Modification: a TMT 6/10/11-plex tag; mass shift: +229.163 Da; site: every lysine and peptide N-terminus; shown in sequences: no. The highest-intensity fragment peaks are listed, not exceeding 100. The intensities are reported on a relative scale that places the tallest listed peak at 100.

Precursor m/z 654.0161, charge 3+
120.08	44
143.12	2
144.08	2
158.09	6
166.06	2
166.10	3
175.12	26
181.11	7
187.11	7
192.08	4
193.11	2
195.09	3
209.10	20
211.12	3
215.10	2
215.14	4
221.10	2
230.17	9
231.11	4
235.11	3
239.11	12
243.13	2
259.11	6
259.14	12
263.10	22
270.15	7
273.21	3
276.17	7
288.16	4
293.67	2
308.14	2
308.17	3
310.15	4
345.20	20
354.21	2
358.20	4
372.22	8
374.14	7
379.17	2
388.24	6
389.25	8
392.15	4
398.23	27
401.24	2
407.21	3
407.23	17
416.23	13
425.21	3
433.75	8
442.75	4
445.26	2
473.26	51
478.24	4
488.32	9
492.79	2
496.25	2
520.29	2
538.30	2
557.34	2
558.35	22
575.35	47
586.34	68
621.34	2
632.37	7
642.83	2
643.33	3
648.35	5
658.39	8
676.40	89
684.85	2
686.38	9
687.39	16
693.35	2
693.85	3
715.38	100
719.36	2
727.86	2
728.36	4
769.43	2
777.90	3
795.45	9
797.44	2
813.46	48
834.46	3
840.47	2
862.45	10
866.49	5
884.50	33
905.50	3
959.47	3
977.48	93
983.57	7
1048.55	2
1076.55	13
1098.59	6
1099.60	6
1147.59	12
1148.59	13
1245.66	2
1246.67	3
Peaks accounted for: y1 +R 175.12, y2 +T 276.17, y3 +L 389.25, y4 +V 488.32, y5 +S 575.35, y6 +T 676.40, y7 +H 813.46, y7^2 407.23, y8 +A 884.50, y8^2 442.75, y9 +V 983.57, y10 +D 1098.59, y11 +F 1245.66, b1 +D 345.20, b2 +A 416.23, b3 +G 473.26, b4 +L 586.34, b5 +E 715.38, b6 +F 862.45, b7 +D 977.48, b8 +V 1076.55, b9 +A 1147.59, b10^2 +H 642.83, b11^2 +T 693.35, y1-NH3 158.09, y2-NH3 259.14, y3-NH3 372.22, y5-H2O 557.34, y6-H2O 658.39, y7-H2O 795.45, y8-H2O 866.49, y8-H2O^2 433.75, b2-H2O 398.23, b7-H2O 959.47, b12-H2O^2 727.86, a2 388.24, a3 445.26, a4 558.35, a5 687.39, a6 834.46, a8 1048.55, precursor-NH3^3 648.35, AH-CO internal 181.11, SV internal 187.11, AH internal 209.10, HT-CO internal 211.12, DV internal 215.10, LT internal 215.14, HT-H2O internal 221.10, FD-CO internal 235.11, HT internal 239.11, LE internal 243.13, FD internal 263.10, TSV-H2O internal 270.15, TSV internal 288.16, VAH internal 308.17, AHT internal 310.15, EFD-H2O internal 374.14, EFD internal 392.15, TSVL internal 401.24, HTSV internal 425.21, imm(F) 120.08, cleaved tag 230.17, b10^2 M+1 643.33, b11^2 M+1 693.85, b12-H2O^2 M+1 728.36, y10 M+1 1099.60, b9 M+1 1148.59
Suggested sequence: DAGLEFDVAHTSVLTR
Chance of being right: 99%
Next best: none found
Mods: only the fixed ones | Chemical formula: C83[13C]4H139N22[15N]O28 | Monoisotopic mass: 1959.0264 Da | Precursor mass error: +0.0 ppm | Bond coverage: 15 of 15 | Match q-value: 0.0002

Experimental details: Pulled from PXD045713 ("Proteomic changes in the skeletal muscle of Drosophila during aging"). Source species: Drosophila melanogaster. The sample: run type: fraction series; strain: w1118; material: thorax (skeletal muscle), male; mixed conditions: age 1 week and 8 weeks; fraction: 11. The proteins underwent trypsin digestion. Measured on Orbitrap Fusion (HCD).